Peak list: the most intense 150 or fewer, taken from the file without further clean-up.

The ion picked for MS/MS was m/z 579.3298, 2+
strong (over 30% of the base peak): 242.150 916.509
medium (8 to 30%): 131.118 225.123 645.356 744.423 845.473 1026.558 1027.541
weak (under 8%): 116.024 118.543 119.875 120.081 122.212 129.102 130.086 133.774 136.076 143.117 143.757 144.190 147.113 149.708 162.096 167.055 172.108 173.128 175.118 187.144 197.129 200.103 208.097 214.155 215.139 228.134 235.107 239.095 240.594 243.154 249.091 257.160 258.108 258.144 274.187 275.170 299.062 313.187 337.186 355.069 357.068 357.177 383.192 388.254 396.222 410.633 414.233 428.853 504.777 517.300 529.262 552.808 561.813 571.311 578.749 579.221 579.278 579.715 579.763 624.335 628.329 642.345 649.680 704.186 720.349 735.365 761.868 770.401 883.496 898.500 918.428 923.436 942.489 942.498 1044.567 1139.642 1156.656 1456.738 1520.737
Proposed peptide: LQATVQELQK - near certain
Elemental formula: C50H88N14O17
Intensity explained: 74%
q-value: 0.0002
Precursor neutral mass: 1156.645 Da
Peak annotations: 129.10 -> y1-H2O+ | 130.09 -> y1-NH3+ | 147.11 -> y1+ | 172.11 -> int(QA-CO) | 200.10 -> int(QA) | 214.16 -> a2+ | 225.12 -> b2-NH3+ | 228.13 -> int(VQ) | 242.15 -> b2+ | 243.15 -> b2+ M+1 | 257.16 -> y2-H2O+ | 258.11 -> int(QE) | 258.14 -> y2-NH3+ | 275.17 -> y2+ | 313.19 -> b3+ | 357.18 -> int(VQE) | 388.25 -> y3+ | 396.22 -> b4-H2O+ | 414.23 -> b4+ | 517.30 -> y4+ | 624.34 -> b6-NH3+ | 628.33 -> y5-NH3+ | 645.36 -> y5+ | 744.42 -> y6+ | 770.40 -> b7+ | 845.47 -> y7+ | 898.50 -> y8-H2O+ | 916.51 -> y8+ | 1026.56 -> y9-H2O+ | 1027.54 -> y9-NH3+ | 1044.57 -> y9+

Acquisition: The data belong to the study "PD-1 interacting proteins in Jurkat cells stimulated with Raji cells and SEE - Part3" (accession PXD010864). Species: Homo sapiens. Affinity purification-mass spectrometry of Twin-Strep-tagged PD-1 expressed in Jurkat T cells to define the PD-1 interactome after contact with Raji B cells, with or without PD-L1 and the superantigen SEE. Cells were lysed before or 2 and 5 min after contact, with untagged PD-1 Jurkat cells as specificity controls, in three biological replicates. The runs here are peak lists from data-dependent runs used for spectral library building. Recorded for this sample: strain: Jurkat T cells with Raji B cells; material: cell lysate; extract: Strep-Tactin affinity purification of PD-1 complexes. Digestion: trypsin. These spectra were measured on Orbitrap Fusion Lumos. Peaks come from MaxQuant's processed lists, in which most multiply charged fragments are given as 1+.